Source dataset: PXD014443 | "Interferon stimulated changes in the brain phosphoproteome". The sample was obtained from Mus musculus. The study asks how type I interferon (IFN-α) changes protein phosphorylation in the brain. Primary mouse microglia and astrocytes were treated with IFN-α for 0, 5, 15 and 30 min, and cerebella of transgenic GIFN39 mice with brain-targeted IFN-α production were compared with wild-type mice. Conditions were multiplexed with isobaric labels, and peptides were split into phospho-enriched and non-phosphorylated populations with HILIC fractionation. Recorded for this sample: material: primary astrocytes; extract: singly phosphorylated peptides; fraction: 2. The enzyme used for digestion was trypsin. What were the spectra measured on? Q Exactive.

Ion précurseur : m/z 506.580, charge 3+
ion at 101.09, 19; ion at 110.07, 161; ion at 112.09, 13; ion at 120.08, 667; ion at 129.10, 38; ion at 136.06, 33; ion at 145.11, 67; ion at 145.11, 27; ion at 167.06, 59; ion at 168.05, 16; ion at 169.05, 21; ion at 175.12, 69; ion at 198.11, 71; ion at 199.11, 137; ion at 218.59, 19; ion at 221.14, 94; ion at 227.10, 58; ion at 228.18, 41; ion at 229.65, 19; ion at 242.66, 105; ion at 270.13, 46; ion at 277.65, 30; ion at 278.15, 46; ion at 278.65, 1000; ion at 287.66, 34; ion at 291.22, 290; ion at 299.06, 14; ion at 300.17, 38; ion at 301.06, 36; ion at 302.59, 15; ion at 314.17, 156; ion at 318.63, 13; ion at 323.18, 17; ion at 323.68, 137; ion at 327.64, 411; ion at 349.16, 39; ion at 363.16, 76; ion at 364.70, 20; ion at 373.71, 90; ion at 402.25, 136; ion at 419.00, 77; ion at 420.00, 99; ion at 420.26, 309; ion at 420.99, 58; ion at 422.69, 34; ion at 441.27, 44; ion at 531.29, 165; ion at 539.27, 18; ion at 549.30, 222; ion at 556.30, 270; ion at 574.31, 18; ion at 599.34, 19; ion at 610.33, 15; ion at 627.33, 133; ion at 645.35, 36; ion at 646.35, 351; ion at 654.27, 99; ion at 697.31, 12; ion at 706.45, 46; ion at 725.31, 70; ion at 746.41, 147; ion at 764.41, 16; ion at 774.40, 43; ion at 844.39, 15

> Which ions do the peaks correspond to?
291.22 -> y1 +K[iTRAQ4plex], 420.26 -> y2 +E, 549.30 -> y3 +E, 646.35 -> y4 +P, 323.68 -> y4 2+, 270.13 -> b3 2+ +[iTRAQ4plex]-RAS[Phospho], 654.27 -> b4 +D, 327.64 -> b4 2+, 725.31 -> b5 +A, 363.16 -> b5 2+, 402.25 -> y2-H2O, 531.29 -> y3-H2O, 441.27 -> b3-H3PO4, 221.14 -> b3-H3PO4 2+, 556.30 -> b4-H3PO4, 278.65 -> b4-H3PO4 2+, 318.63 -> b4-H2O 2+, 627.33 -> b5-H3PO4, 314.17 -> b5-H3PO4 2+, 774.40 -> b6-H3PO4, 697.31 -> a5, 199.11 -> int(PE-CO), 227.10 -> int(PE), 112.09 -> imm R-NH3, 120.08 -> imm F, 145.11 -> cleaved tag

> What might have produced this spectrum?
- [iTRAQ4plex]-RAS[Phospho]DAFPEEK[iTRAQ4plex], 99%

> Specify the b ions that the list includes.
b3, b4 and b5.